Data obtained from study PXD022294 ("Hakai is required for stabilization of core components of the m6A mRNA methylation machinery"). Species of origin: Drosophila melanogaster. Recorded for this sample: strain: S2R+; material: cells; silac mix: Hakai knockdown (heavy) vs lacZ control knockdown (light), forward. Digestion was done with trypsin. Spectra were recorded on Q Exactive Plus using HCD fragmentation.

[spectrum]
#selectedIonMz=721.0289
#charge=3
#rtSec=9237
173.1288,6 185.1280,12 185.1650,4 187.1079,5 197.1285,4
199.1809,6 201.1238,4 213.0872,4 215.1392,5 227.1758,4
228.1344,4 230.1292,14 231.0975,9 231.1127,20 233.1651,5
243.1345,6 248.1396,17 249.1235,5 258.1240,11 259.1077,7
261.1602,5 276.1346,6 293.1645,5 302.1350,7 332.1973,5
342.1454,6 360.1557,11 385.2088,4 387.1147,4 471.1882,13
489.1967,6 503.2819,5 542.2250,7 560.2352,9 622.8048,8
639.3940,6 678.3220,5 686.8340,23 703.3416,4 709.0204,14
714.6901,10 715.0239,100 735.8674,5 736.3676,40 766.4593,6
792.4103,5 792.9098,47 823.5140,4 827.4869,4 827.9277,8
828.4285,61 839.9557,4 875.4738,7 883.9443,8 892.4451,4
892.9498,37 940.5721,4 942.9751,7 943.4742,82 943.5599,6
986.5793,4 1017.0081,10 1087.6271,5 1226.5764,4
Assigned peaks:
y1+: 185.13
int. TE-H2O: 213.09
int. VQ: 228.13
int. TE: 231.10
int. FT-H2O: 231.11
int. FI-CO: 233.17
a2+: 248.14
int. FT: 249.12
b2-H2O+: 258.12
b2-NH3+: 259.11
int. FI: 261.16
b2+: 276.13
int. TEA: 302.14
b3-NH3+: 360.16
int. IC[Nethylmaleimide]E: 471.19
b4-NH3+: 489.20
b5-NH3+: 560.24
y8++: 622.80
y9-NH3++: 678.32
y9++: 686.83
p-H2O+++: 715.02
y10++: 736.37
y11++: 792.91
y12++: 828.43
y13-H2O++: 883.94
y13++: 892.95
y14++: 943.47
y15++: 1017.01
Putative peptide: QFTEALVQFIC[Nethylmaleimide]EEFR[Label:13C(6)15N(4)]R[Label:13C(6)15N(4)] [99%]
Precursor mass error: +3.3 ppm; Bonds covered: 9 of 15; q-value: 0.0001; Source protein: LD21269p (Dmel\CG7182, Q9VSI1); Protein's organism: Drosophila melanogaster; Precursor neutral mass: 2160.065 Da; Order not fixed by the main ion series: F9-R15